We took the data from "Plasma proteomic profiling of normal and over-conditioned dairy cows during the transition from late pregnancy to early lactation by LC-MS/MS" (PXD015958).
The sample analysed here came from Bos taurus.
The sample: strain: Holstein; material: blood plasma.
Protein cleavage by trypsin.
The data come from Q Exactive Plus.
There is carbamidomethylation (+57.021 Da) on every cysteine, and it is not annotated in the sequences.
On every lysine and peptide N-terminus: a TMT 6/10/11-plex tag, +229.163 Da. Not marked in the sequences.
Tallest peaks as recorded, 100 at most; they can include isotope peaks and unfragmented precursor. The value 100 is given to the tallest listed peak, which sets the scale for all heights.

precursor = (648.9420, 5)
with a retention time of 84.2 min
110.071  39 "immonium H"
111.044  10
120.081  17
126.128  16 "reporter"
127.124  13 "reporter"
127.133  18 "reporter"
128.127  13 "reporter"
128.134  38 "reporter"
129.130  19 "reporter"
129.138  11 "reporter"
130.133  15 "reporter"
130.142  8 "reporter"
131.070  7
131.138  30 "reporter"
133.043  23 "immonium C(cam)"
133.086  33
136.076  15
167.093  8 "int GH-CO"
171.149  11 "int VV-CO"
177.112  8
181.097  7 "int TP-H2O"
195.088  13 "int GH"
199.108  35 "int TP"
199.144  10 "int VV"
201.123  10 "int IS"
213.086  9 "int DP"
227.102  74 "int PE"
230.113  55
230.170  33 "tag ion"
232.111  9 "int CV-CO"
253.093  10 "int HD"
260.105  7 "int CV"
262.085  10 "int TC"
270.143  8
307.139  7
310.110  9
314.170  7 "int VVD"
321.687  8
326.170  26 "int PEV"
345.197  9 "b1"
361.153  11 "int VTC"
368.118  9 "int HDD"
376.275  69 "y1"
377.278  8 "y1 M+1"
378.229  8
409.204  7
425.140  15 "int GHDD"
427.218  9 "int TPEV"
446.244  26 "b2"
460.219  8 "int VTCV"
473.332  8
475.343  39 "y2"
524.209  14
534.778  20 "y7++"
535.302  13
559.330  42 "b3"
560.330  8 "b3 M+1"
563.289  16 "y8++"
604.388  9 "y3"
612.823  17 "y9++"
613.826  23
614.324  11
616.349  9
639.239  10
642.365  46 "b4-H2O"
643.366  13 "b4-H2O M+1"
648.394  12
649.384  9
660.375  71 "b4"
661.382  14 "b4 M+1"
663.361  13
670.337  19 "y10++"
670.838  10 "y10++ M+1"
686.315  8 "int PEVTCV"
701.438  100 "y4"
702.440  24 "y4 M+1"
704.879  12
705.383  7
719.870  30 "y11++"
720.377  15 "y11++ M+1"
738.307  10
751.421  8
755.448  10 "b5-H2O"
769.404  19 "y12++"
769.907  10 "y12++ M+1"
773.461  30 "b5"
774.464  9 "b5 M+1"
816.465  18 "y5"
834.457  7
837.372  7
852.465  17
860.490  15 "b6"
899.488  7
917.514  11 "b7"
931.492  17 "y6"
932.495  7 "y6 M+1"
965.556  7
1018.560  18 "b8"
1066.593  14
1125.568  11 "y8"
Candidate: DTLTISGTPEVTCVVVDVGHDDPEVK - 99%
Modified residues: only the fixed ones
Elemental formula: C134[13C]8H232N32[15N]2O49S
Error: +3.1 ppm
Bonds covered: 20 of 25
Species: Bos taurus
Observed mass: 3239.674 Da
Residues the ladder does not order: P9-V14